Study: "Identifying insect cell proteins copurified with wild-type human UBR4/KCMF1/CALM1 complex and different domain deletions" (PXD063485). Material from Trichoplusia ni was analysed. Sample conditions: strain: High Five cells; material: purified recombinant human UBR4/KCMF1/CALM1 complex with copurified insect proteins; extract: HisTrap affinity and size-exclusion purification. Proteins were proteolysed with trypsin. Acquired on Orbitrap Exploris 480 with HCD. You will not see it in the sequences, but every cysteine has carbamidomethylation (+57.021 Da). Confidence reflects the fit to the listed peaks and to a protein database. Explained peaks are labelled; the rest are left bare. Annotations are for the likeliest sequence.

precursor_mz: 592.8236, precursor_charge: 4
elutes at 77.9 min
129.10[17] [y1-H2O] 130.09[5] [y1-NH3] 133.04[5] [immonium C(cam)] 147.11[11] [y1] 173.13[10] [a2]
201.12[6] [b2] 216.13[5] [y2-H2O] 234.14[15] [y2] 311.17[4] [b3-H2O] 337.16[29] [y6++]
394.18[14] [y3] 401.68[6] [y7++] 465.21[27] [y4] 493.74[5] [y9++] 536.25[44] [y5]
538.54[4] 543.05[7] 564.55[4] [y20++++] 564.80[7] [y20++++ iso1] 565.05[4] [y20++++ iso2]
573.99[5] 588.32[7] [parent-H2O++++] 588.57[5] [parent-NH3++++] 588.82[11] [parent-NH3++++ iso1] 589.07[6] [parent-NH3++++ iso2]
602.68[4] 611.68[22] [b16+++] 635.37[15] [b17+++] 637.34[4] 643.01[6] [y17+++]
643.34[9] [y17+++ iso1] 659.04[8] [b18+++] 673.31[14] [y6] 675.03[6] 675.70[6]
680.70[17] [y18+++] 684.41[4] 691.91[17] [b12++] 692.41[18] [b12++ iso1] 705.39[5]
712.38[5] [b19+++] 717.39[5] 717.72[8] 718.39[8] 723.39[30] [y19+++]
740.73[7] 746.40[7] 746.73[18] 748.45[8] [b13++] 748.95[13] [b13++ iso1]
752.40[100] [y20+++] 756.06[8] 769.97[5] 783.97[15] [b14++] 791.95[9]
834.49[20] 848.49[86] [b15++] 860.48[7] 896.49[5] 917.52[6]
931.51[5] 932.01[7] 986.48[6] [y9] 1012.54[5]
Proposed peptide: LSQLLSRLTRVDLAEHAACSK
Confidence: confident, 99%
Elemental formula: C100H174N32O32S
Precursor error: -1.7 ppm
Share of listed intensity explained: 78%
Bonds covered: 13 of 20
From protein: Zinc finger protein 254-like (LOC113493017, A0A7E5VE95)
Species: Trichoplusia ni
Measured neutral mass: 2367.265 Da
Stretches of unproven order: L5-D12